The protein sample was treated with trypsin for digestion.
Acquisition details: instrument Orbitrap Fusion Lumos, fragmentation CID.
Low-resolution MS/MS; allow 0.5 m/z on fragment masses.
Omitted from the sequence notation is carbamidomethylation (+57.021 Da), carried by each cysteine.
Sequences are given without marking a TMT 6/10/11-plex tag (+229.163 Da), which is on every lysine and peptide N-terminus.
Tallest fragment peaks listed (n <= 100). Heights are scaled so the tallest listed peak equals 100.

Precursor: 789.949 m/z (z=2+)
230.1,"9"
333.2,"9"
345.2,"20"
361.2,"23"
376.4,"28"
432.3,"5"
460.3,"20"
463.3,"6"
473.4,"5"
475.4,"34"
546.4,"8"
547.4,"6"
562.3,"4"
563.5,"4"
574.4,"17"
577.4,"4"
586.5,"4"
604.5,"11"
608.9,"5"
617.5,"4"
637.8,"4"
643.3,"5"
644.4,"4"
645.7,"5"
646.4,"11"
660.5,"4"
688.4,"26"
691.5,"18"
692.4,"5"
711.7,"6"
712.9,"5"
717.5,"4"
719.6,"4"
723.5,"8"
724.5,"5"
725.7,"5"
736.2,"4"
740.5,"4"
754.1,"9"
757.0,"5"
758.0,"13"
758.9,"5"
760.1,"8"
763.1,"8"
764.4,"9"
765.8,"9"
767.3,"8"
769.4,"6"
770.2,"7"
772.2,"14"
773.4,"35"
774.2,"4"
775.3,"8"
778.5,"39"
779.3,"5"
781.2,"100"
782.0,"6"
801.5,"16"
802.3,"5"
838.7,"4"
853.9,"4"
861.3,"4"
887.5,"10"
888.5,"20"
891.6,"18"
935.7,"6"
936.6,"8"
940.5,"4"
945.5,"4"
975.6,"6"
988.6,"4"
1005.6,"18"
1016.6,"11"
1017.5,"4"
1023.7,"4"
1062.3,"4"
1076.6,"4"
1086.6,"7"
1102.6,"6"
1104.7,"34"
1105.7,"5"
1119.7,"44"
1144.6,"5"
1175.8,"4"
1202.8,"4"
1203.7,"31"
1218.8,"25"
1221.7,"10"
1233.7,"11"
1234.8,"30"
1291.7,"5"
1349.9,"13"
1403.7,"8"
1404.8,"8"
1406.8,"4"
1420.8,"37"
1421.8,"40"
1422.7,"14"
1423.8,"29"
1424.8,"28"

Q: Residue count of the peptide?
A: 10 residues.

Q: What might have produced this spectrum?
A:
- MVNNLSSEVK | near certain

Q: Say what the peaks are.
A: 333.2: a1, 361.2: b1, 376.4: y1, 432.3: a2, 460.3: b2, 475.4: y2, 546.4: a3, 574.4: b3, 604.5: y3, 660.5: a4, 688.4: b4, 691.5: y4, 692.4: y4+i, 778.5: y5, 779.3: y5+i, 781.2: p-H2O^2, 801.5: b5, 888.5: b6, 891.6: y6, 975.6: b7, 988.6: y7-NH3, 1005.6: y7, 1076.6: a8, 1086.6: b8-H2O, 1102.6: y8-NH3, 1104.7: b8, 1105.7: b8+i, 1119.7: y8, 1203.7: b9, 1218.8: y9

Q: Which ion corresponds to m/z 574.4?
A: The peak at m/z 574.4 is the ion b3, which here means the first 3 residues (MVN), charge 1+.

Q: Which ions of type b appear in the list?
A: b1, b2, b3, b4, b5, b6, b7, b8 and b9.